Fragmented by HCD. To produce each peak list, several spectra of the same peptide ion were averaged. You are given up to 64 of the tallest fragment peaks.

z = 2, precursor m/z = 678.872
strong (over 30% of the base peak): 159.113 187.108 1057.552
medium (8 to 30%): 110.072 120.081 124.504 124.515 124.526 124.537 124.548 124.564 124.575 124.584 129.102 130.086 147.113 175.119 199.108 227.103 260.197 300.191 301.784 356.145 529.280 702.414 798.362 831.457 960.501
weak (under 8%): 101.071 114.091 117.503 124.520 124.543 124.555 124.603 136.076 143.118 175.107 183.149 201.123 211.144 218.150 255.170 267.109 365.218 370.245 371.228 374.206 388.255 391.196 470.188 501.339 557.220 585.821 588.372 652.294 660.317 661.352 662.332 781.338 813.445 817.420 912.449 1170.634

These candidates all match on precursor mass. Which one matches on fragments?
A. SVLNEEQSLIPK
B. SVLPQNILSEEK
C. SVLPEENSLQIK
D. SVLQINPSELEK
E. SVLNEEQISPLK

C

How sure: high, 99%
Peak assignments:
- 101.071: immonium Q
- 129.102: y(1)-H2O
- 130.086: y(1)-NH3
- 147.113: y(1)
- 159.113: a(2)
- 183.149: LP-CO internal
- 187.108: b(2)
- 199.108: PE-CO internal
- 201.123: SL internal
- 211.144: LP internal
- 227.103: PE internal
- 260.197: y(2)
- 300.191: b(3)
- 356.145: PEE internal
- 370.245: y(3)-H2O
- 371.228: y(3)-NH3
- 388.255: y(3)
- 470.188: PEEN internal
- 501.339: y(4)
- 529.280: y(9)++
- 557.220: PEENS internal
- 585.821: y(10)++
- 588.372: y(5)
- 702.414: y(6)
- 813.445: y(7)-H2O
- 831.457: y(7)
- 960.501: y(8)
- 1057.552: y(9)
- 1170.634: y(10)